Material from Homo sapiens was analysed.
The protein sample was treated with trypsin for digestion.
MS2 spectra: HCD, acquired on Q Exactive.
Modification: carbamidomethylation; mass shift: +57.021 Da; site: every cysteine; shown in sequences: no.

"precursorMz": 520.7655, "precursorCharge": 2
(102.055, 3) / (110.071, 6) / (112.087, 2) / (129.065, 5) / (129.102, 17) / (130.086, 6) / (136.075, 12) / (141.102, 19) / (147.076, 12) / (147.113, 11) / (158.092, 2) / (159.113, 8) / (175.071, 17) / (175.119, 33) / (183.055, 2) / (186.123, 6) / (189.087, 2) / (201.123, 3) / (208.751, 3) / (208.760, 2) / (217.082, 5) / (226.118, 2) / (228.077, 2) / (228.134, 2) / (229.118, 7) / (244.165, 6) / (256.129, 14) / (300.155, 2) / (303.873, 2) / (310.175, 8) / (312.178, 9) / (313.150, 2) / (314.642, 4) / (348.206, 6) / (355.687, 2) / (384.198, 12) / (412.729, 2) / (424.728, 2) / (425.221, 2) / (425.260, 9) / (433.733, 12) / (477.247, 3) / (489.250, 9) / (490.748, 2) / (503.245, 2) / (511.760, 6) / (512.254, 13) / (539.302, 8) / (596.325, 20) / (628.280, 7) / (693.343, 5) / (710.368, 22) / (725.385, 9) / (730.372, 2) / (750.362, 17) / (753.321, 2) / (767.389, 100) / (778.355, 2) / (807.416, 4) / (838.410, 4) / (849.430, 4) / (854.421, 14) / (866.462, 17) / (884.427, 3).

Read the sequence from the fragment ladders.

Converting the precursor at m/z 520.7655 (2+) to neutral mass gives 1039.516 Da.

y series, C-terminal residue first, counted from water plus a proton (19.018):
y1 175.119: +156.101 = R
y2 312.178: +137.059 = H
y3 425.260: +113.082 = L/I
y4 539.302: +114.042 = N
y5 596.325: +57.023 = G
y6 710.368: +114.043 = N
y7 767.389: +57.021 = G
y8 866.462: +99.073 = V
From the last y ion up to MH+: 174.06 = a mass that would fit S + S

Reading, N- to C-terminus: {174.06}VGNGNLHR (unresolved stretches are given as masses). I and L are not distinguished.

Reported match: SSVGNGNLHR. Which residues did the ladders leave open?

SS accounts for the 174.06 gap (calc. 174.064).
The peptide's calculated mass is 1039.516 Da.

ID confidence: very high
Fragment ions: {"immonium H": 110.071, "immonium R-NH3": 112.087, "a2": 147.076, "y1-NH3": 158.092, "b2": 175.071, "y1": 175.119, "internal NL": 228.134, "b3-H2O": 256.129, "y2": 312.178, "b4-H2O": 313.150, "y6++": 355.687, "y7++": 384.198, "y8-NH3++": 425.221, "y3": 425.260, "y8++": 433.733, "y9++": 477.247, "p-H2O++": 511.760, "p-NH3++": 512.254, "y4": 539.302, "y5": 596.325, "y6-NH3": 693.343, "y6": 710.368, "y7-NH3": 750.362, "y7": 767.389, "y8-NH3": 849.430, "y8": 866.462}